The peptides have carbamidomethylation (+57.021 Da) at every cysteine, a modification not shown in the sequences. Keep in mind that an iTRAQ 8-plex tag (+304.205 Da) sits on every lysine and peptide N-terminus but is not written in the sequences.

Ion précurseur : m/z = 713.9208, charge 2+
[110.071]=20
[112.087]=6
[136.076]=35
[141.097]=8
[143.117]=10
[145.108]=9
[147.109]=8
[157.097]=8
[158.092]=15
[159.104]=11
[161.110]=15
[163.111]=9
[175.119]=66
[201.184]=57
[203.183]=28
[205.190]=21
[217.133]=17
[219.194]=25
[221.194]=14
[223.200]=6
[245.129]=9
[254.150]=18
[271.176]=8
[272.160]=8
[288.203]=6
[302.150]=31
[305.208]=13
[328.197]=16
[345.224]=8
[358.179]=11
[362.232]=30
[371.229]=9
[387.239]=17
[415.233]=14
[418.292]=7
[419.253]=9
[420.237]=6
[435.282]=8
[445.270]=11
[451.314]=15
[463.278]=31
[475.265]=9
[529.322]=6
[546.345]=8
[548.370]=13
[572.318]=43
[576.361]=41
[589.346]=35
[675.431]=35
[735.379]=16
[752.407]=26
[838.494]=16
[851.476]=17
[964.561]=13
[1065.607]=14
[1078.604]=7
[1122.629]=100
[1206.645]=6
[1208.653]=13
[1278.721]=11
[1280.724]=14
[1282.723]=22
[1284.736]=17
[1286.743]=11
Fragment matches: immonium R-NH3 112.087, immonium Y 136.076, y1-NH3 158.092, y1 175.119, internal PF-CO 217.133, internal PF 245.129, y2-NH3 271.176, y2 288.203, internal PFG 302.150, y3-NH3 328.197, y3 345.224, b1 362.232, internal PFGI 415.233, a2 435.282, b2-H2O 445.270, b2 463.278, y4-NH3 475.265, a3 548.370, y5-NH3 572.318, b3 576.361, y5 589.346, b4 675.431, y6-NH3 735.379, y6 752.407, b5 838.494, y7 851.476, y8 964.561, y9 1065.607
Likeliest peptide: GTLVYPFGIR
Reliability: 99%
Modifications: only the fixed ones; Mass error: -1.2 ppm; Matched intensity: 50%; Protein: VWFA domain-containing protein (PHATRDRAFT_50058, B7GCS5); Protein's organism: Phaeodactylum tricornutum; Observed mass: 1425.827 Da; Residues the ladder does not order: P6-F7

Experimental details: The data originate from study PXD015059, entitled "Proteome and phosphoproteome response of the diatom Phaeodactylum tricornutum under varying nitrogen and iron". The sample was obtained from Phaeodactylum tricornutum. Sample details: material: cells. Enzyme used for proteolysis: trypsin. The experiment used LTQ Orbitrap Velos as its mass spectrometer.